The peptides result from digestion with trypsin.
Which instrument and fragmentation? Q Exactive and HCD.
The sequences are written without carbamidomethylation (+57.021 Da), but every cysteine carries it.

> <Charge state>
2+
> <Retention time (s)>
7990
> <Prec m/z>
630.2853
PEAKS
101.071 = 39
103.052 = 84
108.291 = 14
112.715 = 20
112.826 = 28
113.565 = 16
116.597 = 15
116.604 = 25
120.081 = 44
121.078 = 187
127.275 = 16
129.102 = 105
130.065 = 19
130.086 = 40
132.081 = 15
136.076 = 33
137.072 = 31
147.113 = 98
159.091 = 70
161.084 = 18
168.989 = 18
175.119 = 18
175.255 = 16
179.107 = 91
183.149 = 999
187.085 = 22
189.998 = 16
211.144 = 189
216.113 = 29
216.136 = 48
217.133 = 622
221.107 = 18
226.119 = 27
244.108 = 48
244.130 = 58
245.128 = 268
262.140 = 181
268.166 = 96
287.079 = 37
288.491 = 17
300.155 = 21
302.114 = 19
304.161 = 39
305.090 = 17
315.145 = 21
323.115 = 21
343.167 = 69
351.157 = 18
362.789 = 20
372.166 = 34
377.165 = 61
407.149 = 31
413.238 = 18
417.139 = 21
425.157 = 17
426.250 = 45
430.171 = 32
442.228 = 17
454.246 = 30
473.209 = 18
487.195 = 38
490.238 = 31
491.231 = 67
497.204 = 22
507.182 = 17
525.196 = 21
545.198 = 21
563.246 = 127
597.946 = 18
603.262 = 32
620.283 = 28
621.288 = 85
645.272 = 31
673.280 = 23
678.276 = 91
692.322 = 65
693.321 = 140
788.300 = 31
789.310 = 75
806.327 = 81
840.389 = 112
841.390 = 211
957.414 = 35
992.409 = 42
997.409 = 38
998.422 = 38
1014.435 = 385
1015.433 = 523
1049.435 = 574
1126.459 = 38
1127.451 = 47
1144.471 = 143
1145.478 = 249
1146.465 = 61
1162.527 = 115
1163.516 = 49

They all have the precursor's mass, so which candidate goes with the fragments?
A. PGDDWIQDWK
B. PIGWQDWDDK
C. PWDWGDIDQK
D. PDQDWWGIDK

PIGWQDWDDK, choice B. The matched b and y ions number 2 for A, 13 for B, 2 for C and 4 for D.

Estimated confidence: 99%
Ions assigned: 183.149 a2, 1049.435 y8, 1145.478 y9-NH3, 211.144 b2, 262.140 y2, 563.246 y4, 1162.527 y9, 129.102 y1-H2O, 147.113 y1, 268.166 b3, 678.276 y5, 621.288 prec-H2O 2+, 806.327 y6, 789.310 y6-NH3, 159.091 W immonium, 377.165 y3, 244.130 y2-H2O, 244.108 internal GW, 426.250 a4, 992.409 y7, 130.086 y1-NH3, 101.071 Q immonium, 998.422 b8, 487.195 internal GWQD, 372.166 internal GWQ, 430.171 internal WQD, 454.246 b4, 216.113 internal GW-CO, 315.145 internal WQ, 417.139 internal DWD, 545.198 internal QDWD, 302.114 internal DW